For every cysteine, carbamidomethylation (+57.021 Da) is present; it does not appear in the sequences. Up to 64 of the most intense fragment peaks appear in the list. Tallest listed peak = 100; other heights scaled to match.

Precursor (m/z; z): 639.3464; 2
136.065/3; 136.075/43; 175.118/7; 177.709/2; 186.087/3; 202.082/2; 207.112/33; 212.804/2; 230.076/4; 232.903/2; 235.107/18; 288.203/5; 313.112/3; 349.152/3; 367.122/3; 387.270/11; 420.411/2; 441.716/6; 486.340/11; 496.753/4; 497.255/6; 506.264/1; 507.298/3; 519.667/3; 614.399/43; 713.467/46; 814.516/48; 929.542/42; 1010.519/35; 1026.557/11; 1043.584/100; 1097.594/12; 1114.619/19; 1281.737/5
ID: YANDTVQVVLR
Reliability: 0.50
Close rivals: YANDTVQVVIR (prob. 0.50)
Leucine and isoleucine cannot be told apart here.
Measured neutral mass: 1276.678 Da
Peak identities for the leading candidate: 175.118 y1, 288.203 y2, 387.270 y3, 486.340 y4, 614.399 y5, 713.467 y6, 814.516 y7, 929.542 y8, 1043.584 y9, 1114.619 y10, 235.107 b2, 349.152 b3, 1026.557 y9-NH3, 1097.594 y10-NH3, 207.112 a2, 186.087 int(AN), 202.082 int(ND-CO), 230.076 int(ND), 136.075 Imm-Y

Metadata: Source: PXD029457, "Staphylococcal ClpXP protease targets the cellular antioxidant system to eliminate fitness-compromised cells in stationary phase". The sample was obtained from Staphylococcus aureus. The protein sample was treated with trypsin for digestion. Spectrometer: Orbitrap Fusion Lumos.